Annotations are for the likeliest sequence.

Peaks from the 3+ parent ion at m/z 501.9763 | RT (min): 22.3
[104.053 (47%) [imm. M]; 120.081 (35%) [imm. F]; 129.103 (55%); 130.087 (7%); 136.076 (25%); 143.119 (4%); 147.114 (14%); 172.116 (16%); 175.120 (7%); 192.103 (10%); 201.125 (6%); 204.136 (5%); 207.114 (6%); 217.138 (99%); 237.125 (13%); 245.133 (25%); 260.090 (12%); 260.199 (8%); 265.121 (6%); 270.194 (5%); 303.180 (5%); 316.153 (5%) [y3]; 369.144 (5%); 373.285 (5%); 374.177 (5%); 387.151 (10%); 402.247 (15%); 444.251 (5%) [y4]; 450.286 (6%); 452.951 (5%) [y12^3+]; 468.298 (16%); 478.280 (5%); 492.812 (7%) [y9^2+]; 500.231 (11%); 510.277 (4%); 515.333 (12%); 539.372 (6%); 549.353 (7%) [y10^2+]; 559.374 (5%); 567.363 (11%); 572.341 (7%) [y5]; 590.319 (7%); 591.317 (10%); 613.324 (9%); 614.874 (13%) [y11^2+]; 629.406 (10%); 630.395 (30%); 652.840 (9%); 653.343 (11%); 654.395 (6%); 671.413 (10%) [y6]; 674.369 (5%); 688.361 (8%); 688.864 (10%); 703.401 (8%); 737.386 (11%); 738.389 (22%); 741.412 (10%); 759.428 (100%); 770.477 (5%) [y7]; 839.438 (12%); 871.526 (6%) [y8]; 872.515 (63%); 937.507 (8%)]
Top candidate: FKMLLTVVKKPAE [very high, 99%]
Theoretical neutral mass: 1502.8895 Da; Matched intensity: 16%; Protein match: Cupin domain protein (DEACI_0772, A0A8S0W3G4); Protein positions: 102-114; Organism: Acididesulfobacillus acetoxydans; Neutral mass: 1502.907 Da
Apparently also in the isolation window: RLPTVSFEDKLAK, charge 3, m/z 501.96; its peaks: y1 147.114, b2 270.194, b4 468.298, b5 567.363, b6 654.395, y6 703.401, y8 937.507

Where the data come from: organism=Acididesulfobacillus acetoxydans. The protease used was trypsin. MS2 spectra: HCD, acquired on Orbitrap Exploris 480.